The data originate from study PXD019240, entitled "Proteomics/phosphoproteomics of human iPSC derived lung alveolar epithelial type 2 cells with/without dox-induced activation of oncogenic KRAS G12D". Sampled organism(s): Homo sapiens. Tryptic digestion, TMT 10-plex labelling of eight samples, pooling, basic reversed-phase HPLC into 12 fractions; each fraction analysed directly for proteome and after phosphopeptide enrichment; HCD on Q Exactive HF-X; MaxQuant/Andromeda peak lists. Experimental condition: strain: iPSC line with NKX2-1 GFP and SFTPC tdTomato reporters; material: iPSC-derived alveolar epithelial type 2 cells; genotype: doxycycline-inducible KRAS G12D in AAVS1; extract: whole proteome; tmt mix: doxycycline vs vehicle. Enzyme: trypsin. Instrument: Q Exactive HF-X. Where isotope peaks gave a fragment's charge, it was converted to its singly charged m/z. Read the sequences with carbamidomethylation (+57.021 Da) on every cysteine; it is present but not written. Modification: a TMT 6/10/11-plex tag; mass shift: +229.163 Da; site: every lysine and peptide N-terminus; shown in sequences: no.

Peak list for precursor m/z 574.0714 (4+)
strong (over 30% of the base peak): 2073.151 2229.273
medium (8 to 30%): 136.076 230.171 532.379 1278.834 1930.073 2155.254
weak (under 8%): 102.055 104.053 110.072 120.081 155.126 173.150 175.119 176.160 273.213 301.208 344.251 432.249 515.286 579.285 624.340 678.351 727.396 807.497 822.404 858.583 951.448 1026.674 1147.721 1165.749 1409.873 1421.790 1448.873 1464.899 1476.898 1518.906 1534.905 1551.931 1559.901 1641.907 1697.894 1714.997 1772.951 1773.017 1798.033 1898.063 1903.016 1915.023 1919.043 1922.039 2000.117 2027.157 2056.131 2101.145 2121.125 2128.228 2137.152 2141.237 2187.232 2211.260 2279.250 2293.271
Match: AMM(ox)YSGELKFEKR
Probability correct: 0.95
PTMs: oxidation on M3
Calculated monoisotopic mass: 2292.2579 Da
Bonds covered: 9 of 12
Source protein: Inosine-5'-monophosphate dehydrogenase 2 (IMPDH2, P12268)
Protein positions: 481-493
Organism: Homo sapiens
Neutral mass: 2292.256 Da
Residues whose order the peaks leave open: G6-E7, K9-E11
Explained peaks: 175.119 = y1, 532.379 = y2, 1165.749 = y5, 1278.834 = y6, 1464.899 = y8, 1551.931 = y9, 1714.997 = y10, 301.208 = b1, 432.249 = b2, 579.285 = b3, 1534.905 = y9-NH3, 1798.033 = y11-CH4SO, 515.286 = b3-CH4SO, 678.351 = b4-CH4SO, 822.404 = b6-CH4SO, 951.448 = b7-CH4SO, 1421.790 = b9-CH4SO, 1697.894 = b11-CH4SO, 2101.145 = b12-H2O, 273.213 = a1, 2293.271 = precursor, 102.055 = Imm-E, 104.053 = Imm-M, 120.081 = Imm-F, 136.076 = Imm-Y, 230.171 = intact tag